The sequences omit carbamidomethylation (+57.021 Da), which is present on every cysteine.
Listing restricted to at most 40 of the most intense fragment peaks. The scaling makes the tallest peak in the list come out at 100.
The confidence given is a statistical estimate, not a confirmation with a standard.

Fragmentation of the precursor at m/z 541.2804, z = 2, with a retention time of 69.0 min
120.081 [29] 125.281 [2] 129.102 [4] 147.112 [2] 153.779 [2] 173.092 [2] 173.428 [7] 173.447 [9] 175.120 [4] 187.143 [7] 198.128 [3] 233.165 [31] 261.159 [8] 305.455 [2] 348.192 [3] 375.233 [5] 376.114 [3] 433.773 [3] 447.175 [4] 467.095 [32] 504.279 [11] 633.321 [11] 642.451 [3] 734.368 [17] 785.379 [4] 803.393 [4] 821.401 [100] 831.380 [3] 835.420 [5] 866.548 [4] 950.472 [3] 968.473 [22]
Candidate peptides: {"LFSTEEVTR": 0.99}
Formula: C47H76N12O17; Calculated mass: 1080.5451 Da; Share of listed intensity explained: 71%; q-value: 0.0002; Taxon: Mus musculus; Precursor neutral mass: 1080.546 Da
Peak identities: imm. F (120.081) | y1 (175.120) | a2 (233.165) | b2 (261.159) | b3 (348.192) | y3 (375.233) | int. STEE (447.175) | y4 (504.279) | y5 (633.321) | y6 (734.368) | y7-18 (803.393) | y7 (821.401) | y8 (968.473)

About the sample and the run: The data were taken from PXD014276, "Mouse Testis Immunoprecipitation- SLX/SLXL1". Biological source: Mus musculus. Recorded for this sample: material: testis lysate; treatment: SLX/SLXL1 antibody immunoprecipitation. Proteolytic enzyme: trypsin. MS/MS fragmentation: HCD.